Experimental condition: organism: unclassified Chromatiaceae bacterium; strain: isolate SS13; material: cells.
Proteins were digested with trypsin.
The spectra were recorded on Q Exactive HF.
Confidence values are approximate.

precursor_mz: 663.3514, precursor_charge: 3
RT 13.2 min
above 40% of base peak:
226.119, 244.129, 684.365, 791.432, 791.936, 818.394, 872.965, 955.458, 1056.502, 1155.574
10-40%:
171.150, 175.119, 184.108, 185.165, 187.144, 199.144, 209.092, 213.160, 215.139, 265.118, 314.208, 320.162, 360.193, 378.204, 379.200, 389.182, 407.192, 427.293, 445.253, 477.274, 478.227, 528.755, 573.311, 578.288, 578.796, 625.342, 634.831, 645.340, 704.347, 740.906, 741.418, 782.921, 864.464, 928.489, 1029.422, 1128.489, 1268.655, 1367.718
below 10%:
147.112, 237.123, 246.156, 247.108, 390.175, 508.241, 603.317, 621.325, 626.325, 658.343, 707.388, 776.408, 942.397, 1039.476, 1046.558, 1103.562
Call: DKYTIVIVTHNMQQAAR
Confidence: confident, 99%
Molecular formula: C86H142N26O26S | Precursor error: +0.7 ppm | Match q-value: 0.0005 | Precursor neutral mass: 1987.032 Da
Peak annotations:
ion	m/z
y_1	175.119
y_2	246.156
y_4	445.253
y_5	573.311
y_6	704.347
y_7	818.394
y_8	955.458
y_8 2+	478.227
y_9	1056.502
y_9 2+	528.755
y_10	1155.574
y_10 2+	578.288
y_11	1268.655
y_11 2+	634.831
y_12	1367.718
y_12 2+	684.365
y_13 2+	740.906
y_14 2+	791.432
y_15 2+	872.965
b_2	244.129
b_3	407.192
b_4	508.241
b_5	621.325
y_9-NH3	1039.476
y_14-NH3 2+	782.921
y_16-NH3 2+	928.489
b_2-H2O	226.119
b_3-H2O	389.182
b_5-H2O	603.317
a_3	379.200
internal IV-CO	185.165
internal TI-CO	187.144
internal IV	213.160
internal TI	215.139
internal YT-CO	237.123
internal YT-H2O	247.108
internal YT	265.118
internal TIV	314.208
internal YTI-H2O	360.193
internal YTI	378.204
internal TIVI	427.293
internal YTIV	477.274
y_14 2+ iso1	791.936